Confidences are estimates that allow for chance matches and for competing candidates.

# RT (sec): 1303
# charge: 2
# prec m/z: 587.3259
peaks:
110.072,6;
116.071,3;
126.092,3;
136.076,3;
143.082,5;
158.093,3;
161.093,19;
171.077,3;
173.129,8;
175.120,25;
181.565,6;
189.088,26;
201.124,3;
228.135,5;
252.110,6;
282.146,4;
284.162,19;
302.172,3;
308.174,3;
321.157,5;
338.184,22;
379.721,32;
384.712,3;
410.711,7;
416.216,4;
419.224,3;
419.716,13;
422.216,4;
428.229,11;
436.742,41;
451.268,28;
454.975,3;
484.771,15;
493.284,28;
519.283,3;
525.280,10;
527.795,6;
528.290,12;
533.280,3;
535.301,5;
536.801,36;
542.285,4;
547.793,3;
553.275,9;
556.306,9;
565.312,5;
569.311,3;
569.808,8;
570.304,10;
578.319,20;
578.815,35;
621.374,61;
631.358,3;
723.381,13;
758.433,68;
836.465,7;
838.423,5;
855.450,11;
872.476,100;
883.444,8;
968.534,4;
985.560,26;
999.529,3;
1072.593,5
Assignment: TSINHK[Acetyl]IYR
Match confidence: near certain, 99%
Modified residues: acetylation on K6; Elemental formula: C52H84N16O15; Calculated monoisotopic mass: 1172.6302 Da; Error: +6.0 ppm; Cleavages seen: 8 of 8; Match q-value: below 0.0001; Protein match: Large ribosomal subunit protein uL3 (RPL3, P14126); Location: 276-284; Species: Saccharomyces cerevisiae; Observed mass: 1172.637 Da; Residues whose order the peaks leave open: none
Assigned peaks: 110.07 immonium H | 126.09 immonium K(ac)-NH3 | 136.08 immonium Y | 158.09 y1-NH3 | 161.09 a2 | 171.08 b2-H2O | 173.13 SI-CO internal | 175.12 y1 | 189.09 b2 | 201.12 SI internal | 228.14 IN internal | 252.11 NH internal | 284.16 b3-H2O | 302.17 b3 | 308.17 HK[Acetyl] internal | 321.16 y2-NH3 | 338.18 y2 | 379.72 y5++ | 416.22 b4 | 422.22 NHK[Acetyl] internal | 428.23 y6-NH3++ | 436.74 y6++ | 451.27 y3 | 484.77 y7-NH3++ | 493.28 y7++ | 525.28 a5 | 527.80 y8-H2O++ | 528.29 y8-NH3++ | 535.30 INHK[Acetyl] internal | 536.80 y8++ | 553.28 b5 | 578.32 parent-H2O++ | 578.82 parent-NH3++ | 621.37 y4 | 723.38 b6 | 758.43 y5 | 836.47 b7 | 855.45 y6-NH3 | 872.48 y6 | 968.53 y7-NH3 | 985.56 y7 | 999.53 b8 | 1072.59 y8

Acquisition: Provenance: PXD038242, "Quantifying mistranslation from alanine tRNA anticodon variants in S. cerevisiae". Sample organism: Saccharomyces cerevisiae. Bead-beating lysis, reduction/alkylation, LysC digestion (or Sulfo-NHS acetylation plus trypsin for Lys variants), C18 stage-tip desalting; C18 nanoLC 95-min gradient, Orbitrap Eclipse data-dependent HCD MS/MS. Sample conditions: material: cells; medium: medium lacking leucine and uracil. The enzyme used for digestion was trypsin. Spectra from Orbitrap Eclipse, fragmentation method HCD.